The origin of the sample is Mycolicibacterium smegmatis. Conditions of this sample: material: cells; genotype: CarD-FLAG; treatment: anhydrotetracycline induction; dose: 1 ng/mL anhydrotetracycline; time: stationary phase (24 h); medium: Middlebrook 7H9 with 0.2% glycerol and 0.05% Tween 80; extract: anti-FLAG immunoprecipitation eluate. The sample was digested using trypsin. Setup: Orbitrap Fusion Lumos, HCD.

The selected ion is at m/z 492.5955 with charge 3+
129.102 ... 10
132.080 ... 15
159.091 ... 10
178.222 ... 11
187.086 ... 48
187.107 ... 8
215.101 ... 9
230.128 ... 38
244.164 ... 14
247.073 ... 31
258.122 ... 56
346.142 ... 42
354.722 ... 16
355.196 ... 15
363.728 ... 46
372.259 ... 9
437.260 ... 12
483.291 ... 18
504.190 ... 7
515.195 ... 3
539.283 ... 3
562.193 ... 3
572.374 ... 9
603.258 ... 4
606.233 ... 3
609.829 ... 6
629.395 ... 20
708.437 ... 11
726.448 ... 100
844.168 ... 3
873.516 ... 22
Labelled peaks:
mz,ion
244.164,y2 +PK
372.259,y3 +K
572.374,y5 +TV
629.395,y6 +G
726.448,y7 +P
363.728,y7^2+
873.516,y8 +F
437.260,y8^2+
609.829,y11^2+ +MDV
258.122,b2 +AW
504.190,b4 +MD
603.258,b5 +V
129.102,y1-H2O
708.437,y7-H2O
354.722,y7-H2O^2+
230.128,a2
187.107,int(DV-CO)
215.101,int(DV)
247.073,int(MD)
346.142,int(MDV)
355.196,int(PGTV)
483.291,int(PGTVK)
159.091,Imm-W
Best candidate: AWMDVFPGTVKPK, confident, 99%
Mods: none
Formula: C70H106N16O17S
Error: +0.3 ppm
Share of listed intensity explained: 85%
Bonds covered: 8 of 12
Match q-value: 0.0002
Source protein: UPF0182 protein MSMEG_1959/MSMEI_1915 (MSMEG_1959, A0QTT7)
Position in protein: 675-687
Taxon: Mycolicibacterium smegmatis